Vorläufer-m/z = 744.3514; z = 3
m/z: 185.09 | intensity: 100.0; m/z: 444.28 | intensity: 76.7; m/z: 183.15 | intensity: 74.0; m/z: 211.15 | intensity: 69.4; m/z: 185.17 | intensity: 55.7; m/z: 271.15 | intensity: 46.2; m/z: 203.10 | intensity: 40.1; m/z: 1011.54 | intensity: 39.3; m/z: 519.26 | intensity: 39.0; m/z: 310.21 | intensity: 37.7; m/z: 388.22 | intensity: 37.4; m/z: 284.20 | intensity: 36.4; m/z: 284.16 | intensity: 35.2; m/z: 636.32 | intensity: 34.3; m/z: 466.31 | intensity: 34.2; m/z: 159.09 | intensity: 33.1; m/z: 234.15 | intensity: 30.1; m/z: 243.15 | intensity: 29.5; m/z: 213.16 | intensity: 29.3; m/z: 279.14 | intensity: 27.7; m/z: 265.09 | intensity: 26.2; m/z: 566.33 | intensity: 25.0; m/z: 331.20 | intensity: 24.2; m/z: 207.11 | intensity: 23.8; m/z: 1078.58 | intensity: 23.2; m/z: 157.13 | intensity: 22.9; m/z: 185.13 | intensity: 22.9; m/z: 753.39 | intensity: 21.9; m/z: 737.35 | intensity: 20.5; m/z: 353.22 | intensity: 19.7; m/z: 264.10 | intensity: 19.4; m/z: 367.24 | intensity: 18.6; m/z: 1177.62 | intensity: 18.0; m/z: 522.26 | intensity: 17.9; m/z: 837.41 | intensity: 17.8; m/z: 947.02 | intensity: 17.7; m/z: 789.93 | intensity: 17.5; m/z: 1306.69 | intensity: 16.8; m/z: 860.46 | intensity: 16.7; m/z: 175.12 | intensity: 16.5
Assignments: 265.09 (y(2) +DM); 185.13 (b(2) +AI); 284.20 (b(3) +V); 522.26 (b(10) 2+); 636.32 (b(12) 2+ +VE); 837.41 (b(16)-H2O 2+); 157.13 (a(2))
Best hit: AIVMAHAPDHVEFSVSFQDM
Confidence: 0.80
Other candidates: something else 0.20

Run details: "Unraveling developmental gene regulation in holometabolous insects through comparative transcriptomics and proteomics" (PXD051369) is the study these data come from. The sample comes from Bombyx mori. The sample: material: whole animal; time: egg, freshly laid (white); stage: egg. Enzymatic digestion was performed using trypsin. Instrument: Orbitrap Exploris 480 (fragmentation by HCD).